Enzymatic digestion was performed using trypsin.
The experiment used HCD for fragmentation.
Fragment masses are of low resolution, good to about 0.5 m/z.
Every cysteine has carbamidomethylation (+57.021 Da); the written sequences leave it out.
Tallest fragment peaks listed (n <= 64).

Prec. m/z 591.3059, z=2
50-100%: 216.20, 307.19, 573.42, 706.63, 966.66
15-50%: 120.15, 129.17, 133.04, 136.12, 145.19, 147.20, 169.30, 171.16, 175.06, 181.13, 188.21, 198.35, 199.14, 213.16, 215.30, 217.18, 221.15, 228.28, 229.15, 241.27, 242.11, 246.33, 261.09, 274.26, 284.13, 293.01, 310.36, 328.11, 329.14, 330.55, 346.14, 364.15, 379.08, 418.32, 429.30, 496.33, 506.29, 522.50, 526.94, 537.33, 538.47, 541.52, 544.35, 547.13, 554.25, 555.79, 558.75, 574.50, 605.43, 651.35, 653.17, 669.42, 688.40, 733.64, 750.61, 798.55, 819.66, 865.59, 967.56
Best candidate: SQTDVLDLYK [0.99]
Elemental formula: C52H84N12O19
Mass error: -0.3 ppm
Backbone bonds with an ion: 7 of 9
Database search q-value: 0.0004
Protein: Orotate phosphoribosyltransferase (pyrE, Q9RX68)
Organism: Deinococcus radiodurans
Neutral mass: 1180.597 Da
Order taken from the database: S1-Q2, D7-L8
Ion assignments: 129.17: y1-H2O, 136.12: Imm-Y, 147.20: y1, 188.21: a2, 199.14: b2-NH3, 216.20: b2, 310.36: y2, 538.47: y4, 651.35: y5, 750.61: y6, 865.59: y7, 966.66: y8, 967.56: y8 13C